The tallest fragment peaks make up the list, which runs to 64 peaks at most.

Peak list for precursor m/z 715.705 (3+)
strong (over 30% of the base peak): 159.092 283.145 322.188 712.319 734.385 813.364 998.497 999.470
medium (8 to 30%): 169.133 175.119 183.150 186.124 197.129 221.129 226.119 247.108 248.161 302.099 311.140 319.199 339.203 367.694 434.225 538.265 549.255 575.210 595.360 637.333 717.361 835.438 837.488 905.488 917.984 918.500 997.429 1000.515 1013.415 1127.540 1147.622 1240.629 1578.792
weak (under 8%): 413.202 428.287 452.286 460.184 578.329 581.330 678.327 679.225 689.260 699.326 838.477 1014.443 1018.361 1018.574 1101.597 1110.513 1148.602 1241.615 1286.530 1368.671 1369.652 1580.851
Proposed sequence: FYAGKPLQIEYTPVTDFR (almost certain)
Molecular formula: C102H149N23O28
Monoisotopic mass: 2144.0942 Da
Explained intensity: 55%
Backbone bonds with an ion: 11 of 17
Taxon: Plasmodium falciparum
Measured neutral mass: 2144.093 Da
Order not fixed by the main ion series: F1-Y2, A3-L7, T15-D16
Fragment matches: int(PV-CO) at 169.13, y1+ at 175.12, int(GK) at 186.12, int(PV) at 197.13, a2+ at 283.15, b2+ at 311.14, y2+ at 322.19, int(PLQ) at 339.20, y6++ at 367.69, int(PVTD) at 413.20, int(PLQI) at 452.29, y4+ at 538.27, int(PLQIE) at 581.33, y5+ at 637.33, y6-NH3+ at 717.36, y6+ at 734.39, y7+ at 835.44, b8+ at 905.49, y16++ at 917.98, y8+ at 998.50, b9+ at 1018.57, y9-NH3+ at 1110.51, y9+ at 1127.54, b10+ at 1147.62, y10+ at 1240.63, y11+ at 1368.67

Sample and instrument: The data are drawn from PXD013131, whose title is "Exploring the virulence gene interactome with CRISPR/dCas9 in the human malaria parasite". Sampled organism(s): Plasmodium falciparum 3D7. Formaldehyde cross-linked ring-stage parasites, nuclear chromatin sonicated, anti-HA immunoprecipitation of dCas9-3HA, on-bead trypsin/LysC digestion, C18 StageTip desalting; nanoLC-MS/MS data-dependent label-free on Q Exactive HF-X. Recorded for this sample: strain: 3D7. enzyme=trypsin. Which instrument and fragmentation? Q Exactive HF-X and HCD.